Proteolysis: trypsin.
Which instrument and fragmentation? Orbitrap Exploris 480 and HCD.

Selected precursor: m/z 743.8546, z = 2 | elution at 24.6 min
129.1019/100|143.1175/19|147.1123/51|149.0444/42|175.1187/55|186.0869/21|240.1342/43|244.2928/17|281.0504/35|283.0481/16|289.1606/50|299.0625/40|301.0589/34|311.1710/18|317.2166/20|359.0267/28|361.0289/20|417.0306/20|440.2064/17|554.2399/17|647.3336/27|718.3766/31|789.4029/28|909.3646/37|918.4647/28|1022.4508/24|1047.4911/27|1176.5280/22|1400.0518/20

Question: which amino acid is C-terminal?
Residue: lysine (K).

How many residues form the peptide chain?
15 residues in total.

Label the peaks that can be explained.
147.1123	y1 +K
317.2166	y3 +GL
647.3336	y7
718.3766	y8 +A
789.4029	y9 +A
918.4647	y10 +E
1047.4911	y11 +E
1176.5280	y12 +E
240.1342	b2 +(-17.03)-QK
311.1710	b3 +A
440.2064	b4 +E
129.1019	y1-H2O

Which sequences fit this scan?
(-17.03)-QKAEEEAAGSADGLK
Reliability: 99%
Alternative assignments: none close

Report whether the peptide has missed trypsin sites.
The count is 1, after K2.

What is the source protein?
Calnexin homolog 1 (CNX1, P29402), residues 412 to 426 (other genes whose proteins hold it: 2).

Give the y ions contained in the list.
y1, y3, y7, y8, y9, y10, y11 and y12.

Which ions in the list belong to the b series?
b2, b3 and b4.